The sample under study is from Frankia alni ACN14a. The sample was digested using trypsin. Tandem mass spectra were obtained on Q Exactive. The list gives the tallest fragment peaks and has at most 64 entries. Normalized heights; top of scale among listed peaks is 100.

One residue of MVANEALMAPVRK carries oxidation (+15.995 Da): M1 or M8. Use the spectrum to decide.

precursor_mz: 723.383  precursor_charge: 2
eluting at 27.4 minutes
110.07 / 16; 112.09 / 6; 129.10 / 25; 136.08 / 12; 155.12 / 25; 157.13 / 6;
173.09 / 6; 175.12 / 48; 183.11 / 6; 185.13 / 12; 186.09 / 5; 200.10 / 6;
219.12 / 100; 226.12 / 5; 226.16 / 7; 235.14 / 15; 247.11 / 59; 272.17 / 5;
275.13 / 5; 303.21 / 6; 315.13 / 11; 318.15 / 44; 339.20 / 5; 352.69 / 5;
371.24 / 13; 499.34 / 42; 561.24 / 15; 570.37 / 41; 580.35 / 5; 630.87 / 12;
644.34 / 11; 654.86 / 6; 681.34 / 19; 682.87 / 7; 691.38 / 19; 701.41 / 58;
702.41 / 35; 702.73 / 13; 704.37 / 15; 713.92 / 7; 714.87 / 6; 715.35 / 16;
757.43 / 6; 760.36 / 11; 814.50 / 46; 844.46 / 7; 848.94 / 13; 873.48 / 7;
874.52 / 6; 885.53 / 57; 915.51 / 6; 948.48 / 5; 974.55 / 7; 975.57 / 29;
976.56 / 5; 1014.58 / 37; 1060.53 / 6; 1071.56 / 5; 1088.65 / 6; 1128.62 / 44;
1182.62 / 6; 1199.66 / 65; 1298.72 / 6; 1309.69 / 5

Compatible with b2 at 247.11, y6 at 701.41 and y11 at 1199.66: M1. Not compatible: M8. The modification is placed on M1, which gives M[Oxidation]VANEALMAPVRK.

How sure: confident, 99%
Peak identities: y2 at 303.21, y4 at 499.34, y5 at 570.37, y6 at 701.41, y7 at 814.50, y8 at 885.53, y9 at 1014.58, y10 at 1128.62, y11 at 1199.66, y12 at 1298.72, b2 at 247.11, b3 at 318.15, b5 at 561.24, y1-H2O at 129.10, y11-NH3 at 1182.62, b2-CH4SO at 183.11, a2 at 219.12, p-CH4SO^2 at 691.38, p-NH3^2 at 714.87, int AL-CO at 157.13, int AL at 185.13, int AN at 186.09, int ANE at 315.13, R-NH3 immonium at 112.09